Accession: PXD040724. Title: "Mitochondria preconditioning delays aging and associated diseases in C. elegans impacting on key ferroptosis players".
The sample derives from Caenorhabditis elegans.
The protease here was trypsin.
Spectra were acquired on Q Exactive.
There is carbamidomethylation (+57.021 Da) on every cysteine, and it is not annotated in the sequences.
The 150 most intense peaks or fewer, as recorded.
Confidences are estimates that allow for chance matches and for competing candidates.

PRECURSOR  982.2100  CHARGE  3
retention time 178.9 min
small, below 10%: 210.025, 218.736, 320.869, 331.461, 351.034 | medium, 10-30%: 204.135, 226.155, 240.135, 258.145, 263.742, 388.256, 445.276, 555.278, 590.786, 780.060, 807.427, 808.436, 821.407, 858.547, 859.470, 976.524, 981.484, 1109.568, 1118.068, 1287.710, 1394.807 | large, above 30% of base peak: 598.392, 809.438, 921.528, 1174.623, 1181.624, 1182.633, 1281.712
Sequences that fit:
#1 ASVLHCIDVNAVSALLASQHFLPLLQK - 0.90
Mods: only the fixed ones
Intensity explained: 31%
Source protein: NAD(P)-binding protein (dhs-12, G5EG13)
Position in protein: 106-132
Protein's organism: Caenorhabditis elegans
Measured neutral mass: 2943.608 Da
Residues the ladder does not order: A1-V3, H5-N10, V12-L15, A17-H20, F21-L22, P23-L24, L25-K27
Fragment ions: 388.256 is y3, 598.392 is y5, 858.547 is y7, 1281.712 is y11, 1394.807 is y12, 1287.710 is y23²⁺, 258.145 is b3, 555.278 is b10²⁺, 590.786 is b11²⁺, 240.135 is b3-H2O, 976.524 is precursor-NH3³⁺